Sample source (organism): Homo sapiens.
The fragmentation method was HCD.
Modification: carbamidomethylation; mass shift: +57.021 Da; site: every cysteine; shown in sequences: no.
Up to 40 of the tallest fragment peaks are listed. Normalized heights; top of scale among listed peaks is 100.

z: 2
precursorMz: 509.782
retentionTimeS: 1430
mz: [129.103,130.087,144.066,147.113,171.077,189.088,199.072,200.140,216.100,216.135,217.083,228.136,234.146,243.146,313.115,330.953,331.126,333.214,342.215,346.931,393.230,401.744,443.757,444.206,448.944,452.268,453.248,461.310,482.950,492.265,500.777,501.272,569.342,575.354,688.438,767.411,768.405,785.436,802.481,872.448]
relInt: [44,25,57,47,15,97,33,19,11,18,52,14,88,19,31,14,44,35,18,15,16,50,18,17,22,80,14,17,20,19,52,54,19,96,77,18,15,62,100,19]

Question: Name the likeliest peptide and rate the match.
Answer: DTNLNKVSK
Estimated probability: 0.99

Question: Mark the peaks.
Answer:
147.113  y1+
234.146  y2+
333.214  y3+
461.310  y4+
575.354  y5+
688.438  y6+
802.481  y7+
401.744  y7++
452.268  y8++
217.083  b2+
331.126  b3+
444.206  b4+
872.448  b8+
129.103  y1-H2O+
130.087  y1-NH3+
216.135  y2-H2O+
393.230  y7-NH3++
443.757  y8-NH3++
199.072  b2-H2O+
313.115  b3-H2O+
767.411  b7-H2O+
189.088  a2+
500.777  parent-H2O++
501.272  parent-NH3++
200.140  internal NL-CO
216.100  internal TN
228.136  internal NL
243.146  internal NK
342.215  internal NKV

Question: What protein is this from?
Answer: Succinate dehydrogenase [ubiquinone] iron-sulfur subunit, mitochondrial (SDHB, P21912), residues 118 to 126.

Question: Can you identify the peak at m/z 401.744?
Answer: Peak at m/z 401.744, assigned y7++: the last 7 residues (NLNKVSK), charge 2+.

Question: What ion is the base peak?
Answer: The peak at m/z 802.481 is assigned to y7+, which represents the last 7 residues (NLNKVSK), charge 1+.